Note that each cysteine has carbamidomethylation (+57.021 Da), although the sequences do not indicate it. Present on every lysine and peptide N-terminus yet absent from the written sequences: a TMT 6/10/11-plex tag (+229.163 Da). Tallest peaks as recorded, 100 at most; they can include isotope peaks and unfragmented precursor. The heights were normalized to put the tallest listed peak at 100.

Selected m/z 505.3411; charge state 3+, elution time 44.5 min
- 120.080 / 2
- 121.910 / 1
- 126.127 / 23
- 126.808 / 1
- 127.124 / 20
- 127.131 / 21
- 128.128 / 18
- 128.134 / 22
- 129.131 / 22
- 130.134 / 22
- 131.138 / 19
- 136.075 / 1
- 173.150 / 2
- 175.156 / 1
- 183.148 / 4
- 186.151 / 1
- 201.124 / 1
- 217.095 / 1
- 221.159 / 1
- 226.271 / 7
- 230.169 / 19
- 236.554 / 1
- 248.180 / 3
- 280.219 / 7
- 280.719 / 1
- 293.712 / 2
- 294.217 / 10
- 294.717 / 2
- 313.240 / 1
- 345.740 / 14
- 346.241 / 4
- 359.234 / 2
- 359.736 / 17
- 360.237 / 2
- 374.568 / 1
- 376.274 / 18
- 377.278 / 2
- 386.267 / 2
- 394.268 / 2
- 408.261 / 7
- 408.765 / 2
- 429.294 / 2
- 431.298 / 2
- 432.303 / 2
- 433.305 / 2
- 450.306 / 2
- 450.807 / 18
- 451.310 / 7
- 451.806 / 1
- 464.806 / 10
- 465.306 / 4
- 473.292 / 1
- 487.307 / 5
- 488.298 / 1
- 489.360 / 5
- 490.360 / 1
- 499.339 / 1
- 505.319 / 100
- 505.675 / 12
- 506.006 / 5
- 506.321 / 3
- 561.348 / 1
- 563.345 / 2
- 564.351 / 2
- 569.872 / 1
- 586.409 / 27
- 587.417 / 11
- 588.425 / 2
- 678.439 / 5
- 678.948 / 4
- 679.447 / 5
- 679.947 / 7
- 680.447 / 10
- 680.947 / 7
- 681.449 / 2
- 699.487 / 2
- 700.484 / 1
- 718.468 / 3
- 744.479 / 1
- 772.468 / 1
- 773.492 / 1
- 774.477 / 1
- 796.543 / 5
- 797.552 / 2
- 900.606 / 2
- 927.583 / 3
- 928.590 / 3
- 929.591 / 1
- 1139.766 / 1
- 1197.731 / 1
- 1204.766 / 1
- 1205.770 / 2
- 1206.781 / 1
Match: KMPLPLK
Reliability: near certain, 99%
Other possibilities: n/a
Modified residues: only the fixed ones | Molecular formula: C63[13C]12H131N12[15N]3O14S | Error: -1.3 ppm | Share of listed intensity explained: 54% | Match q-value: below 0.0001 | Organism: Homo sapiens | Neutral mass: 1513.001 Da | Residues whose order the peaks leave open: none
Identified fragments: tag reporter at 126.127 | tag reporter at 127.124 | tag reporter at 127.131 | tag reporter at 128.128 | tag reporter at 128.134 | tag reporter at 129.131 | tag reporter at 130.134 | tag reporter at 131.138 | tag ion at 230.169 | y3^2 at 293.712 | b1^2 at 294.217 | b1^2 M+1 at 294.717 | b2^2 at 359.736 | b2^2 M+1 at 360.237 | y1 at 376.274 | y1 M+1 at 377.278 | b3^2 at 408.261 | b3^2 M+1 at 408.765 | b4^2 at 464.806 | b4^2 M+1 at 465.306 | y2 at 489.360 | y2 M+1 at 490.360 | parent-H2O^3 at 499.339 | b6^2 at 569.872 | y3 at 586.409 | y3 M+1 at 587.417 | y3 M+2 at 588.425 | y4 at 699.487 | b2 at 718.468 | y5 at 796.543 | y5 M+1 at 797.552 | a4 at 900.606 | y6 at 927.583 | b4 at 928.590 | b4 M+1 at 929.591

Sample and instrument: The analysed material came from Homo sapiens. Recorded for this sample: strain: SaOS-2; material: osteosarcoma cells; tmt mix: MST4 overexpression and empty vector control, three replicates each. For digestion, trypsin was used. Spectra were recorded on Orbitrap Fusion using HCD fragmentation.